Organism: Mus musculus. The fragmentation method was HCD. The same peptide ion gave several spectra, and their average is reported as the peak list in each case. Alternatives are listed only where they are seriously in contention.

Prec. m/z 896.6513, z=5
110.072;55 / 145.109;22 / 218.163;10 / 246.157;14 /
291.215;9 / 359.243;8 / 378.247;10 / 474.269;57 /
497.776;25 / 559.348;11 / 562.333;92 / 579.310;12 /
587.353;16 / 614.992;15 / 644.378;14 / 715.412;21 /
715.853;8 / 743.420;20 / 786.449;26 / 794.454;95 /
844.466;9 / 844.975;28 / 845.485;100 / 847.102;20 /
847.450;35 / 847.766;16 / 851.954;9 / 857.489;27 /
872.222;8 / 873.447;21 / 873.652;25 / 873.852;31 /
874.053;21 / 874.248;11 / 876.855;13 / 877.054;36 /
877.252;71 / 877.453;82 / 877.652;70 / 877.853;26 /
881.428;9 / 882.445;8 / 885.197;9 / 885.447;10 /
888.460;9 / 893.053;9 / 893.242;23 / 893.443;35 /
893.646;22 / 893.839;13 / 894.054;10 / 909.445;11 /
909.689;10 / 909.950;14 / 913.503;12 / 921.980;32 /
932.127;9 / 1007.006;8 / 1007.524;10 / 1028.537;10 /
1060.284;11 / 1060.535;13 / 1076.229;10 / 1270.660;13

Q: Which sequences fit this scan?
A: (itraq4)-TIDLGAAAHYTGDK(itraq4)AS(ph)PDQNASTHTPQSSAK(itraq4)PSVPSSK(itraq4) [95%]

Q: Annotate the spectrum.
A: immonium H = 110.07, tag ion = 145.11, a1 = 218.16, b1 = 246.16, y1 = 291.22, b2 = 359.24, y2 = 378.25, b3 = 474.27, b9^2+ = 497.78, y8^2+ = 559.35, y4 = 562.33, b10^2+ = 579.31, b4 = 587.35, b5 = 644.38, b6 = 715.41, b13^2+ = 715.85, internal PQSSAK(itraq4) = 743.42, b7 = 786.45, y13^2+ = 794.45, y14^2+ = 844.98, y7 = 845.49, y22^3+ = 847.10, y22^3+ M+1 = 847.45, b14^2+ = 851.95, b8 = 857.49, parent-98^5+ = 877.05, parent-98^5+ M+1 = 877.25, parent-98^5+ M+2 = 877.45, parent-98^5+ M+3 = 877.65, parent-18^5+ = 893.05, parent-17^5+ = 893.24, parent-17^5+ M+1 = 893.44, parent-17^5+ M+2 = 893.65, parent-17^5+ M+3 = 893.84, y15^2+ = 913.50, b16-98^2+ = 921.98

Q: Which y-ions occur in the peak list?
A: y1, y2, y4, y7, y8, y13, y14, y15 and y22.

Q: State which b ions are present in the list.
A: b1, b2, b3, b4, b5, b6, b7, b8, b9, b10, b13 and b14.